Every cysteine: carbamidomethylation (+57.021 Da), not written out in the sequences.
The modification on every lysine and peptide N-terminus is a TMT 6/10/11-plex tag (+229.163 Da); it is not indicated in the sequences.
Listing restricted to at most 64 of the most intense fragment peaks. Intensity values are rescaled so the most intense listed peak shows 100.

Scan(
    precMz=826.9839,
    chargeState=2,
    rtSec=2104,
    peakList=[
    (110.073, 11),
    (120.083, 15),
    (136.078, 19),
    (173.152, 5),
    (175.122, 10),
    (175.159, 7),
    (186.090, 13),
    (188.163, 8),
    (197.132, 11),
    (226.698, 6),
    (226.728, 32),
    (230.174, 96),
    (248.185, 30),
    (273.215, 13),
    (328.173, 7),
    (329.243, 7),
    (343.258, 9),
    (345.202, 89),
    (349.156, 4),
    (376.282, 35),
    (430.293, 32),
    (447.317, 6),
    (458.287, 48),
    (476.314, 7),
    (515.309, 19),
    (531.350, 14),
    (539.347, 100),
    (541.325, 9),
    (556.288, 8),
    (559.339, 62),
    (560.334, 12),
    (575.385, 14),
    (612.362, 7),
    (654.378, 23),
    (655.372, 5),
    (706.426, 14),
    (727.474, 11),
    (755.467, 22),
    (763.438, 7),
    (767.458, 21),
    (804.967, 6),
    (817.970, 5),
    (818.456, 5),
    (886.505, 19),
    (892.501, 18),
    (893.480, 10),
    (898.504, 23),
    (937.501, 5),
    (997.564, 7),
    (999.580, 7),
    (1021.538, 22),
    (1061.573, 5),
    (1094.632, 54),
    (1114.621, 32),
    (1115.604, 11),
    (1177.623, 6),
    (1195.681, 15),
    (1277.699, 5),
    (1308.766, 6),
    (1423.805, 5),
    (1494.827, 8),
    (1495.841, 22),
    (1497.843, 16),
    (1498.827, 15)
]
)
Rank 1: DITPVMLDYK, confident, 99%
Monoisotopic mass: 1651.9261 Da
Matched intensity: 65%
Bonds covered: 8 of 9
Measured neutral mass: 1651.953 Da
Peak annotations: 136.08 immonium Y, 197.13 internal PV, 230.17 whole tag, 328.17 internal PVM, 345.20 b1, 376.28 y1, 430.29 a2, 458.29 b2, 539.35 y2, 541.33 b3-H2O, 556.29 internal PVMLD, 559.34 b3, 560.33 b3 13C, 654.38 y3, 655.37 y3 13C, 727.47 a5, 755.47 b5, 767.46 y4, 817.97 precursor-H2O^2, 886.51 b6, 898.50 y5, 999.58 b7, 1094.63 y7, 1114.62 b8, 1195.68 y8, 1277.70 b9, 1308.77 y9

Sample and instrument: Sample source (organism): Arabidopsis thaliana. Sample conditions: material: whole seedlings. Proteins were subjected to digestion with trypsin. MS/MS on Q Exactive, fragmentation by HCD.